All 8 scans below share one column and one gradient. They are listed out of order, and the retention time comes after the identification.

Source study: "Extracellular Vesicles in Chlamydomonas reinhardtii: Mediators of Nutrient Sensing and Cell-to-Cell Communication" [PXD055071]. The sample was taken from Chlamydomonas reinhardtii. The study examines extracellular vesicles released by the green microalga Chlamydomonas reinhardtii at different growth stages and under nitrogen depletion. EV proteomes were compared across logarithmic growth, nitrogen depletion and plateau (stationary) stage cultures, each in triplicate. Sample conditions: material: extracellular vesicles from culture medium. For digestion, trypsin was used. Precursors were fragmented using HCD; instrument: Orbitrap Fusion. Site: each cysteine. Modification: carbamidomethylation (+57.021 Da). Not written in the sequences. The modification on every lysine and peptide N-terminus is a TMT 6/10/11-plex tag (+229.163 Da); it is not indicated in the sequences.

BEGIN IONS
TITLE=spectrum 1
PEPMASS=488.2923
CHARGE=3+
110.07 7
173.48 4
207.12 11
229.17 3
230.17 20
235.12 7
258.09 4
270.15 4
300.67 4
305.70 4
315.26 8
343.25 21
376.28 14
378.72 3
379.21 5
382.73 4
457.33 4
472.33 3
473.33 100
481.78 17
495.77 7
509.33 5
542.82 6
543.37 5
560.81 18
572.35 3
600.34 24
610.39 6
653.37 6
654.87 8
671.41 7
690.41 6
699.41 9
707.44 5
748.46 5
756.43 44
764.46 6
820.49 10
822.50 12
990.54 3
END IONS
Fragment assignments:
110.07	imm(H)
207.12	PH-CO internal
230.17	whole tag
235.12	PH internal
258.09	PC internal
305.70	y3 2+
315.26	a1
343.25	b1
376.28	y1
382.73	y5 2+
473.33	y2
495.77	b7 2+
560.81	y8 2+
572.35	a3
600.34	b3
610.39	y3
671.41	a4
690.41	y4-NH3
699.41	b4
707.44	y4
756.43	b5
764.46	y5
990.54	b7
Sequences that fit:
- IPCVGPHPK [99%]
RT (min): 16.7

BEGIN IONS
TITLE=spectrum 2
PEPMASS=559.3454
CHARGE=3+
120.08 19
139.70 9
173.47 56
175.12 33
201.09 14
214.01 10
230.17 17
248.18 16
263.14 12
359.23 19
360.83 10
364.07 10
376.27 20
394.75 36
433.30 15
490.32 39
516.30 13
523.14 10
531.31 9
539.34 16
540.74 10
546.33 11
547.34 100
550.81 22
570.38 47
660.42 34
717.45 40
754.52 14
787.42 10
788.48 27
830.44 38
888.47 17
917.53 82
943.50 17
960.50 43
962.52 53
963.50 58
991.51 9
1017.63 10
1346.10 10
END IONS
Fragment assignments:
120.08	imm(F)
201.09	AE internal
230.17	whole tag
376.27	y1
433.30	y2
490.32	y3
547.34	y4
570.38	b4
660.42	y5
717.45	b5
788.48	b6
917.53	b7
Sequences that fit:
- VAAVFAEVLGGGK [99%]
RT (min): 37.4

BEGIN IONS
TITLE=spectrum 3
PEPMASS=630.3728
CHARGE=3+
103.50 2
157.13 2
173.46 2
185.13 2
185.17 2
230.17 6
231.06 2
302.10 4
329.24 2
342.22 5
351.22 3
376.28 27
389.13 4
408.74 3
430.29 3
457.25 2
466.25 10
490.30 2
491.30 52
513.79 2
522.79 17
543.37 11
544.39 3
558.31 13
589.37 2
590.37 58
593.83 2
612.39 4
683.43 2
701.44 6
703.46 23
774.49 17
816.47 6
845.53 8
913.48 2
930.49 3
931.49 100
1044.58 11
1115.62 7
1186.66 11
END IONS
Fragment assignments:
157.13	LA-CO internal
185.13	LA internal
230.17	whole tag
231.06	DD internal
302.10	ADD internal
329.24	b1
376.28	y1
389.13	SADD internal
430.29	b2
491.30	y2
543.37	b3
590.37	y3
612.39	b4-H2O
683.43	b5-H2O
701.44	b5
703.46	y4
774.49	y5
816.47	b6
845.53	y6
913.48	b7-H2O
931.49	b7
1044.58	b8
1115.62	b9
1186.66	b10
Sequences that fit:
- VTLSADDLAALVDK [99%]
RT (min): 35.1

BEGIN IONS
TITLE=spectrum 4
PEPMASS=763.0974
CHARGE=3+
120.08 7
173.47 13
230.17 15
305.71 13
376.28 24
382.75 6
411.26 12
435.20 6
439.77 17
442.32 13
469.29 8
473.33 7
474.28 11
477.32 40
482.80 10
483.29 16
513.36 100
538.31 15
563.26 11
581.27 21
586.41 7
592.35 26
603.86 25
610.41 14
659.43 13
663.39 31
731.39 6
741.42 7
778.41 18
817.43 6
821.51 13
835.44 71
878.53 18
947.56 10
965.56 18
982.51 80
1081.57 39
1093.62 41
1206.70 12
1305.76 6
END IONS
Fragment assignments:
120.08	imm(F)
230.17	whole tag
376.28	y1
442.32	b2
477.32	y2
513.36	b3
592.35	y3
610.41	b4
663.39	y4
778.41	y5
817.43	y6-H2O
821.51	b7
835.44	y6
878.53	b8
947.56	b9-H2O
965.56	b9
982.51	y7
1081.57	y8
1093.62	b10
1206.70	b11
Sequences that fit:
- VLAPPGGGSQIVFGDADTK [99%]
RT (min): 29.2

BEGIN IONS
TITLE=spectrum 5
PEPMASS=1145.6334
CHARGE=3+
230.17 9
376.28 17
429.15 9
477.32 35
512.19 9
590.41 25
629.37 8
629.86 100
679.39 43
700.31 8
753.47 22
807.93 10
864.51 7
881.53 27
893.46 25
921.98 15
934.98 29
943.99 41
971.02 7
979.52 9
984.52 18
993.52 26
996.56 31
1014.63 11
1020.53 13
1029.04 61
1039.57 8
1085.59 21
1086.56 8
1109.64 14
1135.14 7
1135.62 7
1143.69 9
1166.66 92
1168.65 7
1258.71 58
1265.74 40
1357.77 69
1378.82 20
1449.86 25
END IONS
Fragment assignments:
230.17	whole tag
376.28	y1
429.15	PCGN internal
477.32	y2
590.41	y3
629.86	b7 2+
679.39	b8 2+
753.47	y4
807.93	b10 2+
864.51	y5-NH3
881.53	y5
893.46	b12 2+
934.98	b13-H2O 2+
943.99	b13 2+
979.52	y6-NH3
984.52	b14-H2O 2+
993.52	b14 2+
996.56	y6
1014.63	b5
1020.53	b15-NH3 2+
1029.04	b15 2+
1039.57	y17 2+
1085.59	b16 2+
1109.64	y7
1166.66	y8
1258.71	b7
1265.74	y9
1357.77	b8
1378.82	y10
1449.86	y11
Sequences that fit:
- KQEAVEDVPCGNTVALVGLDQYITK [99%]
RT (min): 32.5

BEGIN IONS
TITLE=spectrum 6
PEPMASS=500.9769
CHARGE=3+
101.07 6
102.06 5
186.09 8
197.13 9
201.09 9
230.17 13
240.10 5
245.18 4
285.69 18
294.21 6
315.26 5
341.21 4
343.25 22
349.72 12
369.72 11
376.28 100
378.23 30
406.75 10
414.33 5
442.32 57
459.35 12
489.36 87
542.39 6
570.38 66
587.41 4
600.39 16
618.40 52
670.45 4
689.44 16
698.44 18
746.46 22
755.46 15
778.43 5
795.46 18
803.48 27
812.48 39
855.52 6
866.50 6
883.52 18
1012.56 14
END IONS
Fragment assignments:
101.07	imm(Q)
102.06	imm(E)
186.09	QG internal
201.09	AE internal
230.17	whole tag
245.18	y2 2+
315.26	a1
343.25	b1
376.28	y1
414.33	a2
442.32	b2
489.36	y2
542.39	a3
570.38	b3
600.39	y3-H2O
618.40	y3
689.44	y4
698.44	b4
746.46	y5
755.46	b5
795.46	b6-NH3
803.48	y6
812.48	b6
855.52	a7
866.50	b7-NH3
883.52	b7
1012.56	b8
Sequences that fit:
- LVQQGGAELK [99%]
RT (min): 18.6

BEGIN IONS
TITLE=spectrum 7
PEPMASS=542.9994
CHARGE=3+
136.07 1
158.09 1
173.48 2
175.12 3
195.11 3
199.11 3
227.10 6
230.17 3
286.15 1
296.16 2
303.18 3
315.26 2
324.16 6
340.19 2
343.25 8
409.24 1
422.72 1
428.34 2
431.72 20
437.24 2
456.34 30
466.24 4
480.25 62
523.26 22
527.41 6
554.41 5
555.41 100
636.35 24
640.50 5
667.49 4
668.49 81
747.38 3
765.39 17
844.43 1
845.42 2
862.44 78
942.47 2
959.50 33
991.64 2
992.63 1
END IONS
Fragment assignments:
136.07	imm(Y)
158.09	y1-NH3
175.12	y1
195.11	PP internal
199.11	PE-CO internal
227.10	PE internal
230.17	whole tag
286.15	y3-NH3
303.18	y3
315.26	a1
324.16	PPE internal
340.19	PEL internal
343.25	b1
422.72	y8-H2O 2+
428.34	a2
431.72	y8 2+
437.24	IPPE internal
456.34	b2
466.24	y4
480.25	y9 2+
523.26	y5
527.41	a3
555.41	b3
636.35	y6
640.50	a4
668.49	b4
747.38	y7-H2O
765.39	y7
844.43	y8-H2O
845.42	y8-NH3
862.44	y8
942.47	y9-NH3
959.50	y9
991.64	b7
Sequences that fit:
- LLVIPPELGYGAR [99%]
RT (min): 34.2

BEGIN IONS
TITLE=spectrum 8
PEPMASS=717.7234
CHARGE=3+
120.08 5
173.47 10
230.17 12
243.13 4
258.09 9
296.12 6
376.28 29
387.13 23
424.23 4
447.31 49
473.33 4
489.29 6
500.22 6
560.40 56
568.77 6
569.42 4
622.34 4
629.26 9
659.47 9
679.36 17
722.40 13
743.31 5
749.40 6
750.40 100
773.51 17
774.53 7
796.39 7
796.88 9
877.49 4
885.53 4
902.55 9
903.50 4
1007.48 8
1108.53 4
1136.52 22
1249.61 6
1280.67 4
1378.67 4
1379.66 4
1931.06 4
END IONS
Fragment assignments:
120.08	imm(F)
230.17	whole tag
243.13	EL internal
258.09	PC internal
376.28	y1
387.13	PCE internal
447.31	y2
500.22	PCEL internal
560.40	y3
622.34	b4
629.26	PCELE internal
659.47	y4
679.36	b5
722.40	a6
743.31	PCELEN internal
750.40	b6
773.51	y5
885.53	y6-NH3
902.55	y6
1007.48	b8
1108.53	a9
1136.52	b9
1249.61	b10
1378.67	b11
1379.66	b11 13C
Sequences that fit:
- GTSFGAPCELENVLAK [99%]
RT (min): 31.9